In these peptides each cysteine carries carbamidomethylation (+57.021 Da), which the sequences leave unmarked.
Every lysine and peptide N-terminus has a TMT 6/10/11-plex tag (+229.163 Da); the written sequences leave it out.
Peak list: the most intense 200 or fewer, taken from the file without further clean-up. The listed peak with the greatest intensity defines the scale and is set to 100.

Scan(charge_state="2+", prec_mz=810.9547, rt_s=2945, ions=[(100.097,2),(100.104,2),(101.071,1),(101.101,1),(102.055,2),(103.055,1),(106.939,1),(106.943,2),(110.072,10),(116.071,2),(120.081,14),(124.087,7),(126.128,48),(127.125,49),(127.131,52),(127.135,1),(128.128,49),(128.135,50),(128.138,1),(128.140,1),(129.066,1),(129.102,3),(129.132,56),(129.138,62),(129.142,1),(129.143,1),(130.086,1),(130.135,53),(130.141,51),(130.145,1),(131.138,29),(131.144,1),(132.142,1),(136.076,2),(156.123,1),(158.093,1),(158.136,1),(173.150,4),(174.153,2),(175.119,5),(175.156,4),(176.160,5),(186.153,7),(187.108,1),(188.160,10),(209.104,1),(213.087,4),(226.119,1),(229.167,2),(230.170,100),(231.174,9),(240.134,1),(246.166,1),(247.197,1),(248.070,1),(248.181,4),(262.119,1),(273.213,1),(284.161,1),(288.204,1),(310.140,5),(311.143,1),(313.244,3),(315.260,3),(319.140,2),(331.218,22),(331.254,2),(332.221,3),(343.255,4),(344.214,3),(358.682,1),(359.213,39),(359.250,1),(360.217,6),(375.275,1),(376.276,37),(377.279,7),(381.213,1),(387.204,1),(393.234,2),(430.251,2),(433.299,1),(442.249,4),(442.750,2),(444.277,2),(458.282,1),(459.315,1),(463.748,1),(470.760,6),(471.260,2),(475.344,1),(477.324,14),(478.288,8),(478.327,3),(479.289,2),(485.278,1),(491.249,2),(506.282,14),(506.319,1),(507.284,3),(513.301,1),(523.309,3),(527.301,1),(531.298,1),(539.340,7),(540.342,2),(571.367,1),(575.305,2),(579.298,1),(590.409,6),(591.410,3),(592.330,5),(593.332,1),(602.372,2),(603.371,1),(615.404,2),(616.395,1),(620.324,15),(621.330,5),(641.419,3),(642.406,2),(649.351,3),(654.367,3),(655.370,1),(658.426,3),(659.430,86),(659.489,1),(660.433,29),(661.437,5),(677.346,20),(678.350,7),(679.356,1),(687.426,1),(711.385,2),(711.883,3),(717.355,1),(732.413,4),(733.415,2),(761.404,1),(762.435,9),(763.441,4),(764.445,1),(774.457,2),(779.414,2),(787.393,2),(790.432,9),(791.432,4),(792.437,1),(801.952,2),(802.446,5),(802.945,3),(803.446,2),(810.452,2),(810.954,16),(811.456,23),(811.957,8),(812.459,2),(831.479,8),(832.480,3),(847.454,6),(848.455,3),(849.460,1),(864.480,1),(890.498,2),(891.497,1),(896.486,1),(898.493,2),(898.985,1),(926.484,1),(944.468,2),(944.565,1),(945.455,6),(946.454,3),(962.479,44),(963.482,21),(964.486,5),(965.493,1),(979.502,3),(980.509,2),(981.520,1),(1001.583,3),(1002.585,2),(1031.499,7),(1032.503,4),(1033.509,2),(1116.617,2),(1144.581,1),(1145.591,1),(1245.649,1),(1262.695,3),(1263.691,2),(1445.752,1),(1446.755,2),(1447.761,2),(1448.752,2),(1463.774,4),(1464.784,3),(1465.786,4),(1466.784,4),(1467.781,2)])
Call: EFNEKTK plus a potassium ion in place of a proton (+37.956 Da), site not determined
Confidence in the match: fairly confident, 90%
What each peak is: 376.276 = y1+ | 477.324 = y2+ | 1001.583 = y4+ | 1262.695 = y6+ | 359.213 = b1+ | 506.282 = b2+ | 620.324 = b3+ | 1144.581 = b5+ | 359.250 = y1-NH3+ | 459.315 = y2-H2O+ | 331.218 = a1+ | 478.288 = a2+ | 592.330 = a3+ | 801.952 = parent-H2O++ | 802.446 = parent-NH3++ | 810.954 = parent++ | 102.055 = E immonium | 120.081 = F immonium | 230.170 = tag ion | 126.128 = reporter | 127.125 = reporter | 127.131 = reporter | 127.135 = reporter | 128.128 = reporter | 128.135 = reporter | 128.138 = reporter | 128.140 = reporter | 129.132 = reporter | 129.138 = reporter | 129.142 = reporter | 129.143 = reporter | 130.135 = reporter | 130.141 = reporter | 130.145 = reporter | 131.138 = reporter | 131.144 = reporter | 132.142 = reporter 13C | 231.174 = tag ion 13C | 332.221 = a1+ 13C | 360.217 = b1+ 13C | 377.279 = y1+ 13C | 478.327 = y2+ 13C | 479.289 = a2+ 13C | 507.284 = b2+ 13C | 593.332 = a3+ 13C | 621.330 = b3+ 13C | 802.945 = parent-NH3++ 13C | 803.446 = parent-NH3++ 13C2 | 811.456 = parent++ 13C | 811.957 = parent++ 13C2 | 812.459 = parent++ 13C3 | 1002.585 = y4+ 13C | 1145.591 = b5+ 13C | 1263.691 = y6+ 13C

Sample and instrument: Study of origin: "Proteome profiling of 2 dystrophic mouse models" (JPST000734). The sample under study is from Mus musculus. Experimental condition: strain: C57BL/6 background; material: tibialis anterior muscle; health: mixed: healthy and Duchenne muscular dystrophy models; multiplexed genotypes: wild type, mdx, mdx52 (3 mice each); fraction: IEF fraction 32. Digested with trypsin. Data were collected with HCD fragmentation on Q Exactive.